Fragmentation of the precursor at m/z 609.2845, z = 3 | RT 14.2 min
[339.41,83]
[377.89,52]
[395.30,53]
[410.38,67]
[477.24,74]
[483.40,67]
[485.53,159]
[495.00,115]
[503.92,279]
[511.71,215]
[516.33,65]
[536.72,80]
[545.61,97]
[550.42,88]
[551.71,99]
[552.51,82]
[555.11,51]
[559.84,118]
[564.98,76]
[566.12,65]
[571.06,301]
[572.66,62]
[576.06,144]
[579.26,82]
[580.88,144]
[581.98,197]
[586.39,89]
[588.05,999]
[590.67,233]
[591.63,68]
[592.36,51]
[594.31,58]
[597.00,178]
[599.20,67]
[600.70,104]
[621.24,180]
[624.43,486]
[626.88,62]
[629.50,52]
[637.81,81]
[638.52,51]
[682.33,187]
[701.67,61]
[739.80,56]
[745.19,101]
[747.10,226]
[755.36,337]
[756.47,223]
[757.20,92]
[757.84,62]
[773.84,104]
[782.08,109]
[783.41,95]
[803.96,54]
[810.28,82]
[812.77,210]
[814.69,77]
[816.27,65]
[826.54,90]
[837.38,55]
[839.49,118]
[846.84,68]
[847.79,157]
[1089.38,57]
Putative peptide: GGSDFDPKGKTDAEVM(ox)R (very high)
Modifications: oxidation on M16
Molecular formula: C75H120N22O29S
Monoisotopic mass: 1824.8312 Da
Error: +0.2 ppm
Matched intensity: 26%
Backbone bonds with an ion: 11 of 16
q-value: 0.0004
Protein's organism: Trichococcus patagoniensis
Neutral mass: 1824.832 Da
Residues whose order the peaks leave open: G1-S3, T11-D12, E14-M16
Fragment ions: 624.43 = y11(2+) | 755.36 = y13(2+) | 511.71 = y9(2+) | 812.77 = y14(2+) | 682.33 = y12(2+) | 621.24 = y5 | 576.06 = y10(2+) | 826.54 = b16(2+) | 550.42 = y4 | 579.26 = b6 | 483.40 = y8(2+) | 837.38 = y7

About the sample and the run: Sample from Trichococcus patagoniensis. Recorded for this sample: strain: DSM 18806T; material: cells; treatment: growth at 30 °C; extract: French press lysate, in-gel tryptic digest; fraction: gel slice b. Digestion of the proteins employed trypsin. Fragmentation was carried out by CID, with LTQ Orbitrap as the instrument. The fragment scans are low resolution (about ±0.5 m/z).